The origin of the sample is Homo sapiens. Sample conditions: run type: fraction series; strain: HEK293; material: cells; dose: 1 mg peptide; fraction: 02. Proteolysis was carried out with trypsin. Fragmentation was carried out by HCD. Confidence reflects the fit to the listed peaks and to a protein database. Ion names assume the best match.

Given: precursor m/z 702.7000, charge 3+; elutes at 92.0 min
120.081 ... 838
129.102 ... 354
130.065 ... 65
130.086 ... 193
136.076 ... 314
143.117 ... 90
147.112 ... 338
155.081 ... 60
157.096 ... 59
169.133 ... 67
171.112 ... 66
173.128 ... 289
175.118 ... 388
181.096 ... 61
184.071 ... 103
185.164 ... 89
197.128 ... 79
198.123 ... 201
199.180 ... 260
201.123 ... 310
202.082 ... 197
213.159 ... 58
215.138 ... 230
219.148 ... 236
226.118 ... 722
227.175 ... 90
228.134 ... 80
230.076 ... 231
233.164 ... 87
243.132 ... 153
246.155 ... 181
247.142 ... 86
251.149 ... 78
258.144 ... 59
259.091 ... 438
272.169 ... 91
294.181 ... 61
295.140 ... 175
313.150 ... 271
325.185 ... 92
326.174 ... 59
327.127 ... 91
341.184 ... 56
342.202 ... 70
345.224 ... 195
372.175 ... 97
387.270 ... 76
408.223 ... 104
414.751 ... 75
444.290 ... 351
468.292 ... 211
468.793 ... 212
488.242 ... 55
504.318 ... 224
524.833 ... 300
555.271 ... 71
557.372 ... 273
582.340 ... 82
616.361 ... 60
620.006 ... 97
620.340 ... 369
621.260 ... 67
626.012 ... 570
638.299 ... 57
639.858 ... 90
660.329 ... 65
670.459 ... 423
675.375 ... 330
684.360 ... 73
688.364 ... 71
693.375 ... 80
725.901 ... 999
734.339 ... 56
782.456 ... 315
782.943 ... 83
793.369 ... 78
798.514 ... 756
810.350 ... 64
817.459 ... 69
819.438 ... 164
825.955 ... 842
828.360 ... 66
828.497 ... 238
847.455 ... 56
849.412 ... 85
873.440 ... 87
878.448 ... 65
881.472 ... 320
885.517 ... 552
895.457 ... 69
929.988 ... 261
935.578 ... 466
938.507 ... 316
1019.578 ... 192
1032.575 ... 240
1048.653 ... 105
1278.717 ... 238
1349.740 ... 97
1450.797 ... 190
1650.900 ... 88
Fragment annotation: y1 +R = 175.118, y2 +A = 246.155, y3 +V = 345.224, y4 +V = 444.290, y5 +L = 557.372, y6 +L = 670.459, y7 +Q = 798.514, y8 +H = 935.578, y8++ = 468.292, y9 +L = 1048.653, y9++ = 524.833, y10++ +D = 582.340, y11 +D = 1278.717, y11++ = 639.858, y12 +A = 1349.740, y12++ = 675.375, y13 +T = 1450.797, y13++ = 725.901, y14++ +I = 782.456, y15 +S = 1650.900, y15++ = 825.955, y17++ +PQ = 938.507, y17+++ = 626.012, b2 +ND = 230.076, b3 +P = 327.127, y15-NH3++ = 817.459, y16-NH3++ = 881.472, y17-NH3++ = 929.988, b8-NH3 = 810.350, a2 = 202.082, VA-CO internal = 143.117, VA internal = 171.112, SI-CO internal = 173.128, LV-CO internal = 185.164, IT-H2O internal = 197.128, PQ-CO internal = 198.123, LL-CO internal = 199.180, SI internal = 201.123, LV internal = 213.159, IT internal = 215.138, PQ internal = 226.118, LL internal = 227.175, LH internal = 251.149, PQS-H2O internal = 295.140, PQS internal = 313.150, y8++ M+1 = 468.793
First choice: NDPQSITADDLHQLLVVAR isolated at M+1
Reliability: good
Lower-ranked matches: none found
Modifications: none
Elemental formula: C90H149N27O31
Monoisotopic mass: 2104.0913 Da
Cleavages seen: 17 of 18
Source protein: Mini-chromosome maintenance complex-binding protein (MCMBP, Q9BTE3)
Residues: 583-601
Taxon: Homo sapiens
Precursor neutral mass: 2105.078 Da (M+1 peak)
Order not shown by the fragments: N1-D2